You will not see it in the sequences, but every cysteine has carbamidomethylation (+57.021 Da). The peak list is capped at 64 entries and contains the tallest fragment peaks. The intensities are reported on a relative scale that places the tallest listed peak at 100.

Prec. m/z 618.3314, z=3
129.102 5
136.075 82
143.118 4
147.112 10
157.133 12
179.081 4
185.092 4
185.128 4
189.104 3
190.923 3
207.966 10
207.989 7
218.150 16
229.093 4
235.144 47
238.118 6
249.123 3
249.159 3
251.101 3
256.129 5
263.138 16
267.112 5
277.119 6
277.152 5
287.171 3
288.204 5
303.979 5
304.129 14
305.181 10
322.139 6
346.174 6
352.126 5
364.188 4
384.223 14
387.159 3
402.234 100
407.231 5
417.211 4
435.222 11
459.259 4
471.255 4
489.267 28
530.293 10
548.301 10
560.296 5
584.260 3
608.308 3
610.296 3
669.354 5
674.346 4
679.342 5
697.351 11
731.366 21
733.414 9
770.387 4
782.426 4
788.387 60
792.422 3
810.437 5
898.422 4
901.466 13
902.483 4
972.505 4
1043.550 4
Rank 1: YVASYLLAALGGNASPSAK 99%
Mods: none
Molecular formula: C84H133N21O26
Monoisotopic mass: 1851.9731 Da
Error: -0.4 ppm
Intensity explained: 82%
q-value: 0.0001
From protein: Large ribosomal subunit protein P2 (RPLP2, A0ABI7W5F3)
Organism: Felis catus
Measured neutral mass: 1851.972 Da
Order not fixed by the main ion series: Y1-V2, A3-Y5
Marked peaks:
129.102 5 y1-H2O
136.075 82 Y immonium
143.118 4 none
147.112 10 y1
157.133 12 int. LA-CO
179.081 4 none
185.092 4 int. SP
185.128 4 int. LA
189.104 3 none
190.923 3 none
207.966 10 none
207.989 7 none
218.150 16 y2
229.093 4 int. GGN
235.144 47 a2
238.118 6 int. ASP-H2O
249.123 3 none
249.159 3 int. YL-CO
251.101 3 int. SY
256.129 5 int. ASP
263.138 16 b2
267.112 5 none
277.119 6 none
277.152 5 int. YL
287.171 3 y3-H2O
288.204 5 none
303.979 5 none
304.129 14 int. ASY-H2O
305.181 10 y3
322.139 6 int. ASY
346.174 6 int. SYL-H2O
352.126 5 none
364.188 4 int. SYL
384.223 14 y4-H2O
387.159 3 none
402.234 100 y4
407.231 5 none
417.211 4 none
435.222 11 int. ASYL
459.259 4 none
471.255 4 y5-H2O
489.267 28 y5
530.293 10 none
548.301 10 none
560.296 5 y6
584.260 3 b5
608.308 3 none
610.296 3 none
669.354 5 a6
674.346 4 y7
679.342 5 b6-H2O
697.351 11 b6
731.366 21 y8
733.414 9 none
770.387 4 y9-H2O
782.426 4 none
788.387 60 y9
792.422 3 b7-H2O
810.437 5 b7
898.422 4 none
901.466 13 y10
902.483 4 none
972.505 4 y11
1043.550 4 y12

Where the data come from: Material from Felis catus was analysed. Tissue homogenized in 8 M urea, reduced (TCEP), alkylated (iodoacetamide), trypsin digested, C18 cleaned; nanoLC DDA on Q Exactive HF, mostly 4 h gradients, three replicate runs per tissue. Sample conditions: material: brain tissue; health: healthy. Cleavage enzyme: trypsin. Spectra from Q Exactive HF, fragmentation method HCD.